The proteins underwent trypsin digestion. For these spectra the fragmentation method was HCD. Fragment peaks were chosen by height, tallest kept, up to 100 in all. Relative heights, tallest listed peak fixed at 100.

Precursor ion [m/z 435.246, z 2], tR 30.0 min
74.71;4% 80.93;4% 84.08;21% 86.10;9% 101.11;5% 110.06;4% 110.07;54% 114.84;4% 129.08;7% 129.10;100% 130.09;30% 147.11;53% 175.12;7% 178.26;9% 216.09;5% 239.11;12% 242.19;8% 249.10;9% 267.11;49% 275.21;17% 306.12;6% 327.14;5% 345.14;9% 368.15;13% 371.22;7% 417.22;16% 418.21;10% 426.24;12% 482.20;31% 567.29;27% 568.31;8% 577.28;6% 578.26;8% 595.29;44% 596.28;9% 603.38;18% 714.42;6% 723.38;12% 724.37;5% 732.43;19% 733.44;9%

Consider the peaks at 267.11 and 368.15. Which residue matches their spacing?
Between the peaks lies a gap of 101.04, matching threonine (T), for which the residue mass is 101.05.

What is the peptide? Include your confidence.
HETNLKK (prob. 0.99)

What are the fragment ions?
imm(K-NH3) (84.08) | imm(L/I) (86.10) | imm(K) (101.11) | imm(H) (110.07) | y1-H2O (129.10) | y1-NH3 (130.09) | y1 (147.11) | int(TN) (216.09) | a2 (239.11) | int(LK) (242.19) | b2-H2O (249.10) | b2 (267.11) | y2 (275.21) | int(ETN) (345.14) | b3 (368.15) | parent-H2O++ (426.24) | b4 (482.20) | a5 (567.29) | b5-H2O (577.28) | b5-NH3 (578.26) | b5 (595.29) | y5 (603.38) | y6-H2O (714.42) | b6 (723.38) | y6 (732.43)

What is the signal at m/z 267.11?
It is b2 at m/z 267.11: the first 2 residues (HE), charge 1+.